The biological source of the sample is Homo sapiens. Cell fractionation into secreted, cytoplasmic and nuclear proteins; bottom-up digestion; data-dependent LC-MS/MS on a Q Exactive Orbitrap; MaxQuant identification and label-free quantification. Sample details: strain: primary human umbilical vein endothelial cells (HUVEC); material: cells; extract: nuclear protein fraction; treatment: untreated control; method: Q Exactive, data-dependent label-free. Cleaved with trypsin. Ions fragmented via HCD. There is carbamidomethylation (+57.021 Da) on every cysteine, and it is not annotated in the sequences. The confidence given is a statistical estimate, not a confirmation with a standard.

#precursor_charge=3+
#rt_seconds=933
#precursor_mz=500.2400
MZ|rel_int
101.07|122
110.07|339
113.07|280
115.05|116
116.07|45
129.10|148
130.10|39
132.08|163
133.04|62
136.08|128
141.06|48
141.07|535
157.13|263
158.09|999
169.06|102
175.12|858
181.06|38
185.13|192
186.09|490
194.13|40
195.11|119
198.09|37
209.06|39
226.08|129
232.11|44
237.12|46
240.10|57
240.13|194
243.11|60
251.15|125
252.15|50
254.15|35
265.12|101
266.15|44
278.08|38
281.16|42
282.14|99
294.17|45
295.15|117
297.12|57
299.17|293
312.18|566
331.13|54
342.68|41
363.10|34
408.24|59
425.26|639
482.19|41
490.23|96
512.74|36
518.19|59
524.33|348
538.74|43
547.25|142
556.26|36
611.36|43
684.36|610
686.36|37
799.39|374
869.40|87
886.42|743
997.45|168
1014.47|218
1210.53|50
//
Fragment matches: 175.12 is y1 +R, 312.18 is y2 +H, 425.26 is y3 +L, 524.33 is y4 +V, 684.36 is y5 +C, 342.68 is y5++, 799.39 is y6 +D, 886.42 is y7 +S, 1014.47 is y8 +Q, 186.09 is b2 +NA, 299.17 is b3 +L, 294.17 is y2-H2O, 295.15 is y2-NH3, 408.24 is y3-NH3, 869.40 is y7-NH3, 997.45 is y8-NH3, 556.26 is y9-H2O++, 169.06 is b2-NH3, 281.16 is b3-H2O, 282.14 is b3-NH3, 158.09 is a2, 157.13 is AL-CO internal, 185.13 is AL internal, 251.15 is LH internal, 331.13 is N(deam)QS internal, 363.10 is SDC internal, 101.07 is immonium Q, 110.07 is immonium H, 133.04 is immonium C(cam)
Call: NALAN(deam)QSDCVLHR, fairly high
Modifications: deamidation on N5 | Chemical formula: C60H99N21O22S | Calculated mass: 1497.6994 Da | Bond coverage: 10 of 12 | Protein's organism: Homo sapiens | Observed mass: 1497.698 Da | Order not shown by the fragments: N1-A2, A4-N5